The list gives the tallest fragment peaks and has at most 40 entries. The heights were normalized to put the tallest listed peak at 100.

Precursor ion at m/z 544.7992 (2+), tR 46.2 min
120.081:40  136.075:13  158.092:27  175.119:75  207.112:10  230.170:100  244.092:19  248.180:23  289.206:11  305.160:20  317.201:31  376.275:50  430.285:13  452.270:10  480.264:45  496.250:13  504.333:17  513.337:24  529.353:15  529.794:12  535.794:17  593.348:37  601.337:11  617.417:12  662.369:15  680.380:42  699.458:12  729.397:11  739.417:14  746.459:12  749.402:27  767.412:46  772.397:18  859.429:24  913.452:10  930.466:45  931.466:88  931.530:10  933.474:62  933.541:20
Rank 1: [+229.1629]-SYISSFR (99%)
Formula: C47[13C]4H78N11[15N]O14
Calculated mass: 1087.5865 Da
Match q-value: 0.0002
Taxon: Drosophila melanogaster
Residues whose order the peaks leave open: none
Matched peaks:
120.081:40 [immonium F]  136.075:13 [immonium Y]  158.092:27 [y1-NH3]  175.119:75 [y1]  207.112:10 [?]  230.170:100 [cleaved tag]  244.092:19 [?]  248.180:23 [?]  289.206:11 [a1]  305.160:20 [y2-NH3]  317.201:31 [b1]  376.275:50 [?]  430.285:13 [?]  452.270:10 [a2]  480.264:45 [b2]  496.250:13 [y4]  504.333:17 [?]  513.337:24 [?]  529.353:15 [?]  529.794:12 [?]  535.794:17 [precursor-H2O^2]  593.348:37 [b3]  601.337:11 [?]  617.417:12 [?]  662.369:15 [b4-H2O]  680.380:42 [b4]  699.458:12 [?]  729.397:11 [?]  739.417:14 [a5]  746.459:12 [?]  749.402:27 [b5-H2O]  767.412:46 [b5]  772.397:18 [y6]  859.429:24 [?]  913.452:10 [?]  930.466:45 [?]  931.466:88 [?]  931.530:10 [?]  933.474:62 [?]  933.541:20 [?]

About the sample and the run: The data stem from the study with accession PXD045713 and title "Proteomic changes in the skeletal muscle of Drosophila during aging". The sample under study is from Drosophila melanogaster. Conditions of this sample: run type: fraction series; strain: w1118; material: thorax (skeletal muscle), male; mixed conditions: age 1 week and 8 weeks; fraction: 1. Peptides were produced with trypsin as the protease. These are HCD spectra acquired on Orbitrap Fusion.